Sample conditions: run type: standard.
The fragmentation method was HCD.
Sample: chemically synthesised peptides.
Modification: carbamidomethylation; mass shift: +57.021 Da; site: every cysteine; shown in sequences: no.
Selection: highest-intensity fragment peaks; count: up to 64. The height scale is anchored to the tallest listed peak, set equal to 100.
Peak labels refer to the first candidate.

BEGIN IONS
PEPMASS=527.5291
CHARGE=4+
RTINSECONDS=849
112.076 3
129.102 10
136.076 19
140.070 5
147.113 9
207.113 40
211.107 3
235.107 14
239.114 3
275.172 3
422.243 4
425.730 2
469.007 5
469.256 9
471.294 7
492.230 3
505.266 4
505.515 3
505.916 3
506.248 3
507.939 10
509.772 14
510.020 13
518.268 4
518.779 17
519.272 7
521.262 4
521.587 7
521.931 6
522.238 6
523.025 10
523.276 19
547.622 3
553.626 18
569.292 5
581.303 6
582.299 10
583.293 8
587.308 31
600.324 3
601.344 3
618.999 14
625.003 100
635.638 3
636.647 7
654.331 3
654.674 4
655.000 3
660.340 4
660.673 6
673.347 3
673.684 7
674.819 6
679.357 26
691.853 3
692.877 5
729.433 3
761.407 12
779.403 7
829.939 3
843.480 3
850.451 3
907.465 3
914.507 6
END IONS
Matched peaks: 147.113 -> y1, 850.451 -> y7, 425.730 -> y7(2+), 692.877 -> y11(2+), 761.407 -> y12(2+), 507.939 -> y12(3+), 829.939 -> y13(2+), 553.626 -> y13(3+), 587.308 -> y14(3+), 625.003 -> y15(3+), 469.007 -> y15(4+), 679.357 -> y16(3+), 509.772 -> y16(4+), 235.107 -> b2, 654.331 -> b16(3+), 129.102 -> y1-H2O, 207.113 -> a2, 523.025 -> precursor-H2O(4+), 523.276 -> precursor-NH3(4+), 239.114 -> int(TH), 136.076 -> Y immonium, 469.256 -> y15(4+)+i, 510.020 -> y16(4+)+i
Best candidate: AYLTHHQRIHTGERPYK, high, 99%
Mods: none
Calculated mass: 2106.0871 Da
Mass error: +0.1 ppm
Observed mass: 2106.087 Da